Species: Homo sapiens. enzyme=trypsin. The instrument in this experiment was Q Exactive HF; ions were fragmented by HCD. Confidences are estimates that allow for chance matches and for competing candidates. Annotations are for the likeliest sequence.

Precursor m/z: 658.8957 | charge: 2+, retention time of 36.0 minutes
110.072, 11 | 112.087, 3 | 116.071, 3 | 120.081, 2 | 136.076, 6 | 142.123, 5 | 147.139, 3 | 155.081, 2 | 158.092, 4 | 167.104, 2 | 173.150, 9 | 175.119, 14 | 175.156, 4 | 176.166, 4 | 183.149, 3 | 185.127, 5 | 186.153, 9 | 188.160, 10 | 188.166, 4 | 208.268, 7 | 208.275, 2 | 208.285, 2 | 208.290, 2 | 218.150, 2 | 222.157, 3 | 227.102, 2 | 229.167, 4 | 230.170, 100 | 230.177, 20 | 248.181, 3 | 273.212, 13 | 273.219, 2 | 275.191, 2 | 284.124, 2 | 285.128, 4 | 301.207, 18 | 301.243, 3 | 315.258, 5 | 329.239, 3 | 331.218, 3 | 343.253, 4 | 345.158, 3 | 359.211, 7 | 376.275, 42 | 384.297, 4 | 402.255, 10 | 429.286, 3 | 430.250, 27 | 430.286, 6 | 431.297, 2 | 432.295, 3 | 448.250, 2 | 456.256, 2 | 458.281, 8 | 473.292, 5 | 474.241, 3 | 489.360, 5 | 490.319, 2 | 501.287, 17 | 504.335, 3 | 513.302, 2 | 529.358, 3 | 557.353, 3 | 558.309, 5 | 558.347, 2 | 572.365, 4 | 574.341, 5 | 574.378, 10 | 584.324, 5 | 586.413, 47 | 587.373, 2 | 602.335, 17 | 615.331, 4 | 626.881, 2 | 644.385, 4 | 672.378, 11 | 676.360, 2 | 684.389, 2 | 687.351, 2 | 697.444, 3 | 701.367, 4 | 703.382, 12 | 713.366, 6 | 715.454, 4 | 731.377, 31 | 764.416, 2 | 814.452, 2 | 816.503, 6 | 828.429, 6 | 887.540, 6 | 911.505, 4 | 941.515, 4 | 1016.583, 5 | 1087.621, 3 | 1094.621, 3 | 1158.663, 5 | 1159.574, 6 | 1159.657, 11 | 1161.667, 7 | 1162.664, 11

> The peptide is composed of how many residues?
Length: 8 residues.

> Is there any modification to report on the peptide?
Yes (a TMT 6/10/11-plex tag on the N-terminus and a TMT 6/10/11-plex tag on K8).

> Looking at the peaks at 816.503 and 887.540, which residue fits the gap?
A residue mass of 71.037, that of alanine (A), matches the observed gap of 71.037.

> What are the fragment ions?
intact tag at 230.170 | y(3)+ at 586.413 | y(1)+ at 376.275 | b(5)+ at 731.377 | b(2)+ at 430.250 | b(1)+ at 301.207 | b(4)+ at 602.335 | b(3)+ at 501.287 | a(1)+ at 273.212 | a(5)+ at 703.382 | a(2)+ at 402.255 | y(6)+ at 887.540 | b(5)-H2O+ at 713.366 | y(5)+ at 816.503 | b(6)+ at 828.429 | a(3)+ at 473.292 | a(4)+ at 574.341 | y(7)+ at 1016.583 | y(2)+ at 489.360 | b(4)-H2O+ at 584.324 | y(4)+ at 715.454 | b(7)+ at 941.515 | y(4)-H2O+ at 697.444

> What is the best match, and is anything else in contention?
* [TMT6plex]-AEATEPLK[TMT6plex]: 99%

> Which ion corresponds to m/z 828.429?
The annotation at m/z 828.429 is b(6)+, which stands for the first 6 residues (AEATEP), charge 1+.

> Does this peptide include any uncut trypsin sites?
None were missed.

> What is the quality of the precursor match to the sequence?
Theoretical m/z 658.8949; mass error +1.2 ppm.